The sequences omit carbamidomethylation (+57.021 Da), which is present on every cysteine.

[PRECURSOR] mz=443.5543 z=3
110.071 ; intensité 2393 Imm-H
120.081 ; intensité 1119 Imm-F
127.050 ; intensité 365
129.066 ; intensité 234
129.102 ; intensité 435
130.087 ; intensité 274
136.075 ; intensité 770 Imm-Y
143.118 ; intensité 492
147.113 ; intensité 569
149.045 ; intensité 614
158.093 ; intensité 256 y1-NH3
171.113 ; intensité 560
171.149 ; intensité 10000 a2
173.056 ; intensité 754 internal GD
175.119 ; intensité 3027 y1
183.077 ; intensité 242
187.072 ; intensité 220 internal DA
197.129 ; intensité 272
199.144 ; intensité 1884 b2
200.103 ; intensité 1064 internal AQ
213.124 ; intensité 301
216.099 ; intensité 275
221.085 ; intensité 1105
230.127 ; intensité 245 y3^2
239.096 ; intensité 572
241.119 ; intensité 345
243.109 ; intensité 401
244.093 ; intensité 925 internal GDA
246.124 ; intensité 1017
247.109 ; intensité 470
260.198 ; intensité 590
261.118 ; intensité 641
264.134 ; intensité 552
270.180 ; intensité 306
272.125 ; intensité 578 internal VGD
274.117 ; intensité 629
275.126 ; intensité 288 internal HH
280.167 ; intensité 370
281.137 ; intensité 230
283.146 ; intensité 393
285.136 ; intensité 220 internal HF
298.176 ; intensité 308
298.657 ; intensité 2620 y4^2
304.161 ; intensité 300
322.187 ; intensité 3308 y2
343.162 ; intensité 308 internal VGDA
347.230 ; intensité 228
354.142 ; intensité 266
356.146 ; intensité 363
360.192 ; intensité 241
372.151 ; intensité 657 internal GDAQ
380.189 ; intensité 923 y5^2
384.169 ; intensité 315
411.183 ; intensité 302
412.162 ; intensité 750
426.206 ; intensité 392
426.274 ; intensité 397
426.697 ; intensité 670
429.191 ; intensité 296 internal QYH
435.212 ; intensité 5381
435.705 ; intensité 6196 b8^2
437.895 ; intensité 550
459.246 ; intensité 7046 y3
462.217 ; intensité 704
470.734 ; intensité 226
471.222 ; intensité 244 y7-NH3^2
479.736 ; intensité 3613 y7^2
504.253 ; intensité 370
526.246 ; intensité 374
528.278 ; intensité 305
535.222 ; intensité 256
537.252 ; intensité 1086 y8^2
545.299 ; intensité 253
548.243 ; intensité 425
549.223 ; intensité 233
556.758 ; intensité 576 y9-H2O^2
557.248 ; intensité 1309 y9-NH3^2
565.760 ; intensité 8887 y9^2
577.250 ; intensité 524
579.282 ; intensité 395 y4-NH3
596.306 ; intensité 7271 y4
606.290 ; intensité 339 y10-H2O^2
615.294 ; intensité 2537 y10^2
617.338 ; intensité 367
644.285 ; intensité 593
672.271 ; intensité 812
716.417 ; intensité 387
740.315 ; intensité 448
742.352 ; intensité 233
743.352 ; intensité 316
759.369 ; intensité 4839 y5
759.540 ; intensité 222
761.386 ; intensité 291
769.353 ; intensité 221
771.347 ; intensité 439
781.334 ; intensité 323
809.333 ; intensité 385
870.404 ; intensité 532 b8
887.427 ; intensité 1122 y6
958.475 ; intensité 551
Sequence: VVGDAQYHHFR - 0.99
Modifications: none; Molecular formula: C60H85N19O16; Mass error: -0.8 ppm; Backbone bonds with an ion: 10 of 10; Peptide ends: one end was not made by the enzyme; Order not fixed by the main ion series: none

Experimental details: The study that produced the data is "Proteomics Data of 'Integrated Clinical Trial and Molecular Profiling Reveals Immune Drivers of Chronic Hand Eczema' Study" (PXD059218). The sample comes from Homo sapiens. The sample: material: skin. The enzyme used for digestion was trypsin. For these measurements the instrument was Orbitrap Exploris 480 and fragmentation was done by HCD.